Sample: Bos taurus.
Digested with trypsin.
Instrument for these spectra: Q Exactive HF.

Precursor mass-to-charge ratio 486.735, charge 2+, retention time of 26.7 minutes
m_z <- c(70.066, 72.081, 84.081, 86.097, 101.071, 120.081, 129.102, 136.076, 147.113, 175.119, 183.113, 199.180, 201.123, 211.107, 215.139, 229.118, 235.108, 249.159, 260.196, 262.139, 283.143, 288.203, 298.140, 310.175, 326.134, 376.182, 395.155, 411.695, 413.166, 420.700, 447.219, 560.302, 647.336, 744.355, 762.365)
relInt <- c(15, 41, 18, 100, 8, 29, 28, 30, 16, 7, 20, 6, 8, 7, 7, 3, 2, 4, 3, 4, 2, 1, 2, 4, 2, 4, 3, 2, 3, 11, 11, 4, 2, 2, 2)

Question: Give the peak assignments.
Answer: 72.08 = immonium V | 84.08 = immonium K-17 | 86.10 = immonium L/I | 101.07 = immonium Q | 129.10 = y1-18 | 147.11 = y1 | 183.11 = a2 | 201.12 = internal SL | 211.11 = b2 | 262.14 = y2 | 298.14 = a3 | 326.13 = b3 | 376.18 = y3 | 395.16 = b4-18 | 413.17 = b4 | 447.22 = y4 | 560.30 = y5 | 647.34 = y6 | 744.36 = y7-18 | 762.37 = y7

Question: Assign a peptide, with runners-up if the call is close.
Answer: [Gln->pyro-Glu]-QVDSLANDK [very strong]

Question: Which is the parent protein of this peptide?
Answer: KRT4 protein (KRT4, A4IFP2), residues 208 to 216.

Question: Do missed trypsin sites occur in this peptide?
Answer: None were missed.

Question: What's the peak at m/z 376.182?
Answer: The peak at m/z 376.182 is y3: the last 3 residues (NDK), charge 1+.

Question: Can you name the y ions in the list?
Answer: y1, y2, y3, y4, y5, y6 and y7.